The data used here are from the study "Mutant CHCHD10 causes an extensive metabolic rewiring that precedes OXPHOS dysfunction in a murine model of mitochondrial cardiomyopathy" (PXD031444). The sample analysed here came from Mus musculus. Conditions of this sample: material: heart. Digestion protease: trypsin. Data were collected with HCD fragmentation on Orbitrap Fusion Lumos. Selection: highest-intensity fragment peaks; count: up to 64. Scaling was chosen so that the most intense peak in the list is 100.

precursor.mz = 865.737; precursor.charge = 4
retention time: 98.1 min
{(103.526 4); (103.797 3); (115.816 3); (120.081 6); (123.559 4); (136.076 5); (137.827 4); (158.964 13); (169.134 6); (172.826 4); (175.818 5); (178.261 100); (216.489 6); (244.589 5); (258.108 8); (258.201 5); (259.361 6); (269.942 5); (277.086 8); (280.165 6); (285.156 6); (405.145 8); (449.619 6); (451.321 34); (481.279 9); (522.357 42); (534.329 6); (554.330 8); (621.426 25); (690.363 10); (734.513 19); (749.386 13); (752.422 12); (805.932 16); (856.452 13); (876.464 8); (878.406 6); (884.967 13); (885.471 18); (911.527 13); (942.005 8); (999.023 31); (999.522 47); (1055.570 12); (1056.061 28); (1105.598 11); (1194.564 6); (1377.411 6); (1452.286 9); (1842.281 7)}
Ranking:
- [TMTpro]-LQVEHPVTEC[Carbamidomethyl]ITGLDLVQEM[Oxidation]ILVAK[TMTpro], 0.99
Modified residues: a TMTpro tag on the N-terminus, carbamidomethylation on C10, oxidation on M20 and a TMTpro tag on K25; Chemical formula: C141[13C]14H261N33[15N]4O46S2; Matched intensity: 48%; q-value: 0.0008; Source protein: Propionyl-CoA carboxylase alpha chain, mitochondrial (Pcca, Q91ZA3); Position in protein: 350-374; Residues the ladder does not order: L1-H5, P6-V7, T8-C10, L14-D15, V17-I21
Peaks accounted for:
405.145 internal-QEM[Oxidation]
451.321 y1
522.357 y2
554.330 b7^2
621.426 y3
734.513 y4
749.386 b10^2
805.932 b11^2
856.452 b12^2
884.967 b13^2
885.471 b13^2 isotope
911.527 b5
999.023 b15^2
999.522 b15^2 isotope
1055.570 b16^2